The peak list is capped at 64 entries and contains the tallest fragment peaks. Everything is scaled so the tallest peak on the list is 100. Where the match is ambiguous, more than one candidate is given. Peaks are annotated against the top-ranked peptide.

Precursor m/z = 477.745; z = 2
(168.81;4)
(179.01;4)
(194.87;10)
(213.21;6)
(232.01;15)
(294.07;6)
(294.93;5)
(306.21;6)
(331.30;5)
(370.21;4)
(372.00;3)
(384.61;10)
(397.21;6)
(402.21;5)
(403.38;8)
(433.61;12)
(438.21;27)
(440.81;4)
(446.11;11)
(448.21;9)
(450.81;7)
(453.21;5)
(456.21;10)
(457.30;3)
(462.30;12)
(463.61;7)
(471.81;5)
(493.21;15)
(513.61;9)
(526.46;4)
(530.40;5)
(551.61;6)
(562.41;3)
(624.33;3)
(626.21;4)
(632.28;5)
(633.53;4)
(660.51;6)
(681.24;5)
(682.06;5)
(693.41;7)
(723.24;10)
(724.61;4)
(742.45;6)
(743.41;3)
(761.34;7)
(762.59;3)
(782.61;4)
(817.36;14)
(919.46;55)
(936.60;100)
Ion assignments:
  232.01 y2
  462.30 y4
  632.28 y6
  817.36 y8
  194.87 b2
  493.21 b5
  624.33 b6
  723.24 b7
Rank 1: HGQAVMVGR, probability 0.99
Chemical formula: C39H67N15O11S | Calculated monoisotopic mass: 953.4865 Da | Share of listed intensity explained: 17% | Cleavages seen: 6 of 8 | Protein: Cytidylate kinase-like family protein (dnm_043030, A0A975BMJ2) | Position in protein: 121-129 | Species: Desulfonema magnum | Stretches of unproven order: A4-V5, G8-R9

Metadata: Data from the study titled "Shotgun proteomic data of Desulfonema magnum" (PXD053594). Source organism: Desulfonema magnum str. Montpellier. Sample conditions: material: cells; medium: p-cresol; extract: whole-cell lysate, in-solution tryptic digest (shotgun). The protease here was trypsin. Tandem mass spectra were obtained on Bruker Daltonics amaZon series. Fragment masses are of low resolution, good to about 0.5 m/z.